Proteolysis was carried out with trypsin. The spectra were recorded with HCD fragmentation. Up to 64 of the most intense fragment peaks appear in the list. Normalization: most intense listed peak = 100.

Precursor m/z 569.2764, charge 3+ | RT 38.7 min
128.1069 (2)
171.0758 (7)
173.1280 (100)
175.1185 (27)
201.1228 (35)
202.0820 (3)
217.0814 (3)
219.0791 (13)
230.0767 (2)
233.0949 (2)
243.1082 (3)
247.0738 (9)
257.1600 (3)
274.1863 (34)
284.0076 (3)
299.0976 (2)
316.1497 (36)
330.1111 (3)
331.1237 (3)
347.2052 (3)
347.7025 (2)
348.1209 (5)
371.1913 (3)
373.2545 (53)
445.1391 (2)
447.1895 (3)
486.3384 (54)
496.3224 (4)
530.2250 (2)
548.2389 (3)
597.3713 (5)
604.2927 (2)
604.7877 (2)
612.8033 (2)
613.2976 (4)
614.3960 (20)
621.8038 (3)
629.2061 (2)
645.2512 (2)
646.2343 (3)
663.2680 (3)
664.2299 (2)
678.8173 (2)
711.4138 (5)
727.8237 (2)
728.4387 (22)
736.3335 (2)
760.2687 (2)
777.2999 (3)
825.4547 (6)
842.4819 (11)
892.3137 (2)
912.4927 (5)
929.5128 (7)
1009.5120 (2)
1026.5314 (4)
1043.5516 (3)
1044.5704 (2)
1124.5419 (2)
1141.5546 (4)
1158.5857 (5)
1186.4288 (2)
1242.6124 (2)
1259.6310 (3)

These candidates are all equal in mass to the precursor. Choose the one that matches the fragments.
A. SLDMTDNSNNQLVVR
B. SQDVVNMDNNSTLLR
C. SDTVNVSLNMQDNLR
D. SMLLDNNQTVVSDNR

A
b and y ions that find a matching peak: 17 for A, 2 for B, 1 for C and 2 for D.

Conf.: firm, 99%
Ion assignments: 175.1185 (y1); 274.1863 (y2); 373.2545 (y3); 486.3384 (y4); 614.3960 (y5); 728.4387 (y6); 842.4819 (y7); 929.5128 (y8); 1043.5516 (y9); 1158.5857 (y10); 1259.6310 (y11); 201.1228 (b2); 316.1497 (b3); 447.1895 (b4); 548.2389 (b5); 663.2680 (b6); 777.2999 (b7); 257.1600 (y2-NH3); 597.3713 (y5-NH3); 711.4138 (y6-NH3); 825.4547 (y7-NH3); 912.4927 (y8-NH3); 1026.5314 (y9-NH3); 1141.5546 (y10-NH3); 1242.6124 (y11-NH3); 621.8038 (y11-NH3^2); 530.2250 (b5-H2O); 645.2512 (b6-H2O); 173.1280 (a2); 202.0820 (internal NS); 217.0814 (internal TD); 219.0791 (internal DM-CO); 230.0767 (internal DN); 233.0949 (internal MT); 243.1082 (internal NQ); 247.0738 (internal DM); 330.1111 (internal DMT-H2O); 331.1237 (internal TDN); 348.1209 (internal DMT)